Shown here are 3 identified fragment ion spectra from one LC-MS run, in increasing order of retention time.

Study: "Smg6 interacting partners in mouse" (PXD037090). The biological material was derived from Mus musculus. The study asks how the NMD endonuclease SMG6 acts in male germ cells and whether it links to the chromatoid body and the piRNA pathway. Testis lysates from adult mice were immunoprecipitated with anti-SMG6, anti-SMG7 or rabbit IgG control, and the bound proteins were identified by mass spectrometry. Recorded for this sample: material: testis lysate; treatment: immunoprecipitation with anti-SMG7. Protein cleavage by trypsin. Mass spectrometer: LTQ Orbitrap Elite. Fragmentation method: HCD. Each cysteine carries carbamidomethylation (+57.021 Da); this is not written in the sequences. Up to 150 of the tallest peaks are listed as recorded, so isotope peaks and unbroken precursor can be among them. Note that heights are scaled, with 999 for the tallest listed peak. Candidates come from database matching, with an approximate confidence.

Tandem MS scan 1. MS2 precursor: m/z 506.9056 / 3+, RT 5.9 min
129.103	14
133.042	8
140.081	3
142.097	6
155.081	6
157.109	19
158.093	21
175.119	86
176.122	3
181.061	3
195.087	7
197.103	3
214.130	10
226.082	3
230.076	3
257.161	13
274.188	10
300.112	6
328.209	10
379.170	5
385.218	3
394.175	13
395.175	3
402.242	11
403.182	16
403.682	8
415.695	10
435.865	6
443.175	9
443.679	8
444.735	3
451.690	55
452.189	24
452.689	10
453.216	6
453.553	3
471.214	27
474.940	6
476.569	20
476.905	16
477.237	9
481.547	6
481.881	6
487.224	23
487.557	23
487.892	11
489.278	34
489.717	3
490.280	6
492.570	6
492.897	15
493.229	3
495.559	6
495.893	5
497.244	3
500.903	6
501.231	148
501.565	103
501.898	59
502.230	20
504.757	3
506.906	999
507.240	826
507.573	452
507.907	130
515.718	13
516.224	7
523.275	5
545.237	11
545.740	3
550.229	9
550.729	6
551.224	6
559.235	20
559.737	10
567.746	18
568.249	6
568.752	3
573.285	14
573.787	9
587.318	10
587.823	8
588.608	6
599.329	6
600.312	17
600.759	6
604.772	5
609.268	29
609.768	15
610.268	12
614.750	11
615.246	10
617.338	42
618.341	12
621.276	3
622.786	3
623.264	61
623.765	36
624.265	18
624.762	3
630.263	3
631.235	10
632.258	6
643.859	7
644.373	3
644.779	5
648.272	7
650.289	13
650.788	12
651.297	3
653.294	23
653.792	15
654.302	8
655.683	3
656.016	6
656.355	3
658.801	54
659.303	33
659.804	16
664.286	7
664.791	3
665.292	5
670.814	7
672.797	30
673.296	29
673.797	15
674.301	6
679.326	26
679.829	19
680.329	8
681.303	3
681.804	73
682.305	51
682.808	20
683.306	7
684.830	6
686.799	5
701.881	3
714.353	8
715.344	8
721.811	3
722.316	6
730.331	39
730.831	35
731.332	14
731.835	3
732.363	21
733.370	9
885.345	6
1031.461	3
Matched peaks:
y1: 175.119
y2: 274.188
y3: 402.242
y4: 489.278
y5: 617.338
y6: 732.363
y7++: 444.735
y9++: 604.772
y10++: 653.294
y10+++: 435.865
y11++: 681.804
b2: 214.130
b4: 471.214
b6++: 394.175
b7++: 451.690
b8++: 515.718
b9++: 559.235
b10++: 623.264
b11++: 672.797
y1-H2O: 157.109
y1-NH3: 158.093
y2-NH3: 257.161
y3-NH3: 385.218
y5-H2O: 599.329
y5-NH3: 600.312
y6-H2O: 714.353
y6-NH3: 715.344
y8-NH3: 1031.461
y10-NH3++: 644.779
b2-NH3: 197.103
b7-NH3: 885.345
b7-NH3++: 443.175
b9-H2O++: 550.229
b10-NH3++: 614.750
b11-NH3++: 664.286
precursor-H2O+++: 500.903
precursor-NH3+++: 501.231
precursor+++: 506.906
int. GP: 155.081
int. RDQS: 487.224
imm C(cam): 133.042
y1 isotope: 176.122
b7-NH3++ isotope: 443.679
b7++ isotope: 452.189
b7++ 2nd isotope: 452.689
y4 isotope: 490.280
precursor-NH3+++ isotope: 501.565
precursor-NH3+++ 2nd isotope: 501.898
precursor-NH3+++ 3rd isotope: 502.230
precursor+++ isotope: 507.240
precursor+++ 2nd isotope: 507.573
precursor+++ 3rd isotope: 507.907
b8++ isotope: 516.224
b9-H2O++ isotope: 550.729
b9++ isotope: 559.737
b10-NH3++ isotope: 615.246
y5 isotope: 618.341
b10++ isotope: 623.765
b10++ 2nd isotope: 624.265
b10++ 3rd isotope: 624.762
y10++ isotope: 653.792
b11-NH3++ isotope: 664.791
b11++ isotope: 673.296
b11++ 2nd isotope: 673.797
b11++ 3rd isotope: 674.301
y11++ isotope: 682.305
y11++ 2nd isotope: 682.808
y11++ 3rd isotope: 683.306
y6 isotope: 733.370
Interpretation: RGPCCRDQSQVR (prob. 99%)
Monoisotopic mass: 1517.6940 Da
Organism: Mus musculus

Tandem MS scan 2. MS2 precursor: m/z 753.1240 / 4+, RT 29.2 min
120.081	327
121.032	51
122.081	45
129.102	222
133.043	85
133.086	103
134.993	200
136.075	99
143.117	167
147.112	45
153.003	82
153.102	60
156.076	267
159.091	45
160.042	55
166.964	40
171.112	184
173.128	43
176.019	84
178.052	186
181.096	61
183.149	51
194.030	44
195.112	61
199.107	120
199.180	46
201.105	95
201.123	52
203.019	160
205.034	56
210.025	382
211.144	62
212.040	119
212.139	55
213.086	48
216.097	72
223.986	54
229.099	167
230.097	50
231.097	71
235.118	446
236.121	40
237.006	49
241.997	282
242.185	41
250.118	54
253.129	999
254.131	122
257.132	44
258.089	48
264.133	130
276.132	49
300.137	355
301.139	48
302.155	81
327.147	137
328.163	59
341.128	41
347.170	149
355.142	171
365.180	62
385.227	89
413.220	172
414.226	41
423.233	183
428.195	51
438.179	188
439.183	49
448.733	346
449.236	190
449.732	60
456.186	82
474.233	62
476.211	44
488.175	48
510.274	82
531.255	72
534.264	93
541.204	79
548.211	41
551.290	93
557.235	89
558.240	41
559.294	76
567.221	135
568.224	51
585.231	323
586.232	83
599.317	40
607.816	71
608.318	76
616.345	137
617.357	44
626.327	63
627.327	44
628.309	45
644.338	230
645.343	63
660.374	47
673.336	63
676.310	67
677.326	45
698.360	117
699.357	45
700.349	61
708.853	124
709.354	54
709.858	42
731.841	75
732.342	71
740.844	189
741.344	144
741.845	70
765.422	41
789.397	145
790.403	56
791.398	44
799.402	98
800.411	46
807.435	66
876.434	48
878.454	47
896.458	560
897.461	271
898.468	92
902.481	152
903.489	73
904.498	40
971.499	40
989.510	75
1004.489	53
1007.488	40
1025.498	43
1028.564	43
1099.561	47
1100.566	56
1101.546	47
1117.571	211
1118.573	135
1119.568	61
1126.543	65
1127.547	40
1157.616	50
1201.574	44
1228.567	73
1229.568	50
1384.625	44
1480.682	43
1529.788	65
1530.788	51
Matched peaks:
y1: 156.076
y2: 253.129
y4: 423.233
y5: 551.290
y6: 698.360
y7: 799.402
y8: 896.458
y8++: 448.733
y9: 1025.498
y10: 1126.543
y13: 1480.682
y13++: 740.844
b2: 171.112
b3: 302.155
b6: 676.310
b7: 789.397
b8: 902.481
b9: 989.510
b10: 1117.571
b10++: 559.294
b11++: 607.816
b12++: 673.336
b13++: 708.853
b14: 1529.788
y2-H2O: 235.118
y5-NH3: 534.264
y8-H2O: 878.454
y9-H2O: 1007.488
y13-H2O++: 731.841
b2-H2O: 153.102
b9-H2O: 971.499
b10-H2O: 1099.561
a2: 143.117
int. LS-CO: 173.128
int. PT-H2O: 181.096
int. LP-CO: 183.149
int. PP: 195.112
int. PT: 199.107
int. PM-CO: 201.105
int. LS: 201.123
int. LP: 211.144
int. TE-H2O: 213.086
int. SQ: 216.097
int. PM: 229.099
int. PC-CO: 230.097
int. TE: 231.097
int. KL: 242.185
int. PC: 258.089
int. FQ: 276.132
int. PMA: 300.137
int. PPC: 355.142
int. PMAL: 413.220
int. QPMA: 428.195
int. PPCT: 456.186
int. PTFQ: 474.233
int. PMALP: 510.274
int. PTFQG: 531.255
int. PPCTE: 585.231
int. PTFQGL: 644.338
imm F: 120.081
imm C(cam): 133.043
y2-H2O isotope: 236.121
y2 isotope: 254.131
int. PMA isotope: 301.139
int. PMAL isotope: 414.226
y8++ isotope: 449.236
int. PPCTE isotope: 586.232
b11++ isotope: 608.318
int. PTFQGL isotope: 645.343
y6 isotope: 699.357
b13++ isotope: 709.354
b13++ 2nd isotope: 709.858
y13-H2O++ isotope: 732.342
y13++ isotope: 741.344
y13++ 2nd isotope: 741.845
b7 isotope: 790.403
y7 isotope: 800.411
y8 isotope: 897.461
y8 2nd isotope: 898.468
b8 isotope: 903.489
b8 2nd isotope: 904.498
b10-H2O isotope: 1100.566
b10 isotope: 1118.573
b10 2nd isotope: 1119.568
y10 isotope: 1127.547
b14 isotope: 1530.788
Interpretation: IGMMDKLLSQPMALPPCTEPTFQGLPH (prob. 99%)
Monoisotopic mass: 3008.4632 Da
Organism: Mus musculus

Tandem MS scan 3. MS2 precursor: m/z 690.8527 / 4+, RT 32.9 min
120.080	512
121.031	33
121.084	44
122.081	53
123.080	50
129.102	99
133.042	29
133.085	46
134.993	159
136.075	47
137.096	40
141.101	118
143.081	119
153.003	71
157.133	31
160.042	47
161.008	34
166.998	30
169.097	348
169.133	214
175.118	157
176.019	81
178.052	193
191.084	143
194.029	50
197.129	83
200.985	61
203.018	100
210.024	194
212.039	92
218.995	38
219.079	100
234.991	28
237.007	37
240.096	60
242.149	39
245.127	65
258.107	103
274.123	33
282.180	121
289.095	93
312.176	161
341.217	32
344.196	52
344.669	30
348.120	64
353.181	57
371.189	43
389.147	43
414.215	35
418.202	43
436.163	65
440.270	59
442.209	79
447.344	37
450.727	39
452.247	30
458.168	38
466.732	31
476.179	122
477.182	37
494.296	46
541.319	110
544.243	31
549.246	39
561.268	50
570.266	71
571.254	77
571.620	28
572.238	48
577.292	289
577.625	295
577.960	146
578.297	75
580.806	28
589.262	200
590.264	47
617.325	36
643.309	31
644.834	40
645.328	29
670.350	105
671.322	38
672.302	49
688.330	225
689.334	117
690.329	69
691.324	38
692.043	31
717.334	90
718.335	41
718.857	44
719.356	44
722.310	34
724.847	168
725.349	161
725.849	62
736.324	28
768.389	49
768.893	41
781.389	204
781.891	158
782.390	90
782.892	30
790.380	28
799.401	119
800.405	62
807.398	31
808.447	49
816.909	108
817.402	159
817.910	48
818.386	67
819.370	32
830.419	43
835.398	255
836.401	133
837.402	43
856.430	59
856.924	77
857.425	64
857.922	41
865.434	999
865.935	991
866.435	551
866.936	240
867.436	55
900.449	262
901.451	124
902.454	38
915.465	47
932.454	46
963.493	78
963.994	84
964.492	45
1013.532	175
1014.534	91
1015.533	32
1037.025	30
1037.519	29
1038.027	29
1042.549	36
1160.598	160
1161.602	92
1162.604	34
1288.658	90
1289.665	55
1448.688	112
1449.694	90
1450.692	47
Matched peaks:
y1: 175.118
y2: 312.176
y3: 440.270
y4: 541.319
y6: 799.401
y7: 900.449
y7++: 450.727
y8: 1013.532
y9: 1160.598
y9++: 580.806
y10: 1288.658
y10++: 644.834
y11: 1448.688
y11++: 724.847
y12++: 781.389
y13++: 816.909
y14++: 865.434
y14+++: 577.292
y16++: 963.493
y17++: 1037.025
b2: 219.079
b3: 348.120
b4: 476.179
b5: 589.262
b6: 688.330
b7: 835.398
b8: 932.454
y14-H2O++: 856.430
y14-NH3++: 856.924
b4-H2O: 458.168
b5-H2O: 571.254
b5-NH3: 572.238
a2: 191.084
a5: 561.268
a7: 807.398
int. PA-CO: 141.101
int. PA: 169.097
int. PV-CO: 169.133
int. PV: 197.129
int. EQ-H2O: 240.096
int. QI: 242.149
int. FP: 245.127
int. EQ: 258.107
int. IC: 274.123
int. PAI: 282.180
int. CQ: 289.095
int. QIV: 341.217
int. VFP: 344.196
int. EQI-H2O: 353.181
int. EQI: 371.189
int. MEQ: 389.147
int. CQF: 436.163
int. PAIC: 442.209
int. ICQF: 549.246
int. PAICQ: 570.266
int. PAICQF: 717.334
imm F: 120.080
imm C(cam): 133.042
imm F isotope: 121.084
b4 isotope: 477.182
y14+++ isotope: 577.625
y14+++ 2nd isotope: 577.960
y14+++ 3rd isotope: 578.297
b5 isotope: 590.264
b6 isotope: 689.334
int. PAICQF isotope: 718.335
y11++ isotope: 725.349
y11++ 2nd isotope: 725.849
y12++ isotope: 781.891
y12++ 2nd isotope: 782.390
y12++ 3rd isotope: 782.892
y6 isotope: 800.405
b7 isotope: 836.401
b7 2nd isotope: 837.402
y14-NH3++ isotope: 857.425
y14-NH3++ 2nd isotope: 857.922
y14++ isotope: 865.935
y14++ 2nd isotope: 866.435
y14++ 3rd isotope: 866.936
y7 isotope: 901.451
y7 2nd isotope: 902.454
y16++ isotope: 963.994
y16++ 2nd isotope: 964.492
y8 isotope: 1014.534
y8 2nd isotope: 1015.533
y17++ isotope: 1037.519
y17++ 2nd isotope: 1038.027
y9 isotope: 1161.602
y9 2nd isotope: 1162.604
y10 isotope: 1289.665
y11 isotope: 1449.694
y11 2nd isotope: 1450.692
Interpretation: SMEQIVFPVPAICQFLTEETKHR (prob. 99%)
Monoisotopic mass: 2759.3775 Da
Organism: Mus musculus